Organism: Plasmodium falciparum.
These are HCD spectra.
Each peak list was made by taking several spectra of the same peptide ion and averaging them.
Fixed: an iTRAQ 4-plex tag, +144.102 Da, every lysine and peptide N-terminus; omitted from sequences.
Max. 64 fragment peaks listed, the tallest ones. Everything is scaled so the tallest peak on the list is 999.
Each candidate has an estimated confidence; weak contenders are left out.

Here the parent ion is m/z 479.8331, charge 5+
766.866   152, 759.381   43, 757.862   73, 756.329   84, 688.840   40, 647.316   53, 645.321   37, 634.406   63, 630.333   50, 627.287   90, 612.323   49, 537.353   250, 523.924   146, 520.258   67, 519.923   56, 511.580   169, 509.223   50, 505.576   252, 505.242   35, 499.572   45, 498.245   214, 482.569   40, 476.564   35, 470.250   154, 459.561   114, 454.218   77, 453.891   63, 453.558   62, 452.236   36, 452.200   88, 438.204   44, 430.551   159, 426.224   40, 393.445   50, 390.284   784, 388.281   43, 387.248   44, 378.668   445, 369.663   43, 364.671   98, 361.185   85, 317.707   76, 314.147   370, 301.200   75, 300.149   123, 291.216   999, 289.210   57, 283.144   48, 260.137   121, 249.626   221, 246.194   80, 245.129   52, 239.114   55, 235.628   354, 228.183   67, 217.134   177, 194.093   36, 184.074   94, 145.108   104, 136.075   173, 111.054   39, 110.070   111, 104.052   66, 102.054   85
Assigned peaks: imm(E) = 102.054 | imm(M) = 104.052 | imm(H) = 110.070 | cleaved tag = 145.108 | int(PF-CO) = 217.134 | int(TH) = 239.114 | int(PF) = 245.129 | b3++ = 249.626 | b1+ = 260.137 | y1+ = 291.216 | b4++ = 314.147 | y4++ = 317.707 | b2+ = 361.185 | b5-H2O++ = 369.663 | b5++ = 378.668 | int(NK) = 387.248 | y2+ = 390.284 | b8+++ = 430.551 | b6++ = 452.200 | b9+++ = 459.561 | a3+ = 470.250 | b3+ = 498.245 | b7++ = 509.223 | y3+ = 537.353 | b4+ = 627.287 | y4+ = 634.406 | b8++ = 645.321 | b9++ = 688.840 | b5+ = 756.329 | b11-H3PO4++ = 766.866
Peptide call: DTHEEFNKSS(ph)SMPFVK, 45% or DTHEEFNKSSS(ph)MPFVK, 40% or DTHEEFNKS(ph)SSMPFVK, 10%
The doubt is over which residue is modified.